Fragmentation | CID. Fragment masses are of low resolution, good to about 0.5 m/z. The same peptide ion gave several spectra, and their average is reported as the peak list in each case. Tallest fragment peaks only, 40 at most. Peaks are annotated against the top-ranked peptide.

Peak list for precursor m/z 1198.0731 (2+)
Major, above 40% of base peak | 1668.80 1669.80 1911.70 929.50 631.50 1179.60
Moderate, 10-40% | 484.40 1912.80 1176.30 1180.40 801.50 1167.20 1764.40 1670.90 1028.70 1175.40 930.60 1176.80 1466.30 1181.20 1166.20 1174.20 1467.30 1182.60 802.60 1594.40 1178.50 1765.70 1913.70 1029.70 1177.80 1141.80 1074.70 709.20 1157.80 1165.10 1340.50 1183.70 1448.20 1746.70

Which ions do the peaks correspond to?
y15 1668.80
y15 iso1 1669.80
b17 1911.70
y8 929.50
y5 631.50
y4 484.40
b17 iso1 1912.80
y7 801.50
y9 1028.70
y8 iso1 930.60
b13 1466.30
b10-NH3 1166.20
b13 iso1 1467.30
y7 iso1 802.60
b14 1594.40
y9 iso1 1029.70
y10 1141.80
y19²⁺ 1074.70
b6-H2O 709.20
y12 1340.50
b16-H2O 1746.70

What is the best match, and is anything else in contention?
SC[Carbamidomethyl]TC[Carbamidomethyl]SMPC[Carbamidomethyl]AQALVQGLFPVIR - 99%

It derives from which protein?
Sulfate anion transporter 1 (Slc26a1, P45380), residues 38 to 58.

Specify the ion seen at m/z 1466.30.
You are looking at b13 at m/z 1466.30, which corresponds to the first 13 residues (SCTCSMPCAQALV), charge 1+.